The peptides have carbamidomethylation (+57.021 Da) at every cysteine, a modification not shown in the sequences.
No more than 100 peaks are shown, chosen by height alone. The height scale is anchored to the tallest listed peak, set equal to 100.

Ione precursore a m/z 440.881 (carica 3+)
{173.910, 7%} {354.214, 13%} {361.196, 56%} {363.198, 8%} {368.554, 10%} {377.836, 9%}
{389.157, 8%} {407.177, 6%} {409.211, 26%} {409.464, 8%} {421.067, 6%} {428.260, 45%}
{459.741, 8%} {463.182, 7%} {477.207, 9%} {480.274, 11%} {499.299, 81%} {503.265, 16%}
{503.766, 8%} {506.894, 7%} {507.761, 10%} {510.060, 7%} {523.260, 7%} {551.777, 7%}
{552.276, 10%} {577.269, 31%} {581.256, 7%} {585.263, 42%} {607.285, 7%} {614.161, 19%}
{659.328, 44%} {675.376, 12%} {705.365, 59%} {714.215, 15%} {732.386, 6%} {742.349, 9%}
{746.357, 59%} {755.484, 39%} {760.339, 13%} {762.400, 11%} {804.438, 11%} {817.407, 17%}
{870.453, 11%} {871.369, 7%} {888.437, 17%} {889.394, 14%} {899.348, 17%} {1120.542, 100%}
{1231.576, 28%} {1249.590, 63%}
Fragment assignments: y2 = 361.196, y7++ = 459.741, y8++ = 503.265, y8++ isotope = 503.766, y9-H2O++ = 551.777, y9-H2O++ isotope = 552.276, y4 = 577.269, y5 = 705.365, y6 = 804.438, y9 = 1120.542, y10-H2O = 1231.576, y10 = 1249.590
Sequence: AEDSNVKTDWR
ID confidence: 99%
Elemental formula: C55H85N17O21
Matched intensity: 38%
Bonds covered: 8 of 10
Precursor neutral mass: 1319.621 Da
Residues whose order the peaks leave open: T8-D9, W10-R11

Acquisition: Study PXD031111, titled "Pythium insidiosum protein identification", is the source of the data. The analysed material came from Pythium sp. PV So7. Recorded for this sample: strain: Pi-S; material: cell-free culture filtrate; medium: Sabouraud dextrose broth; time: 7 days; treatment: 37 °C (body temperature). Proteins were proteolysed with trypsin. Run on Bruker Daltonics micrOTOF series.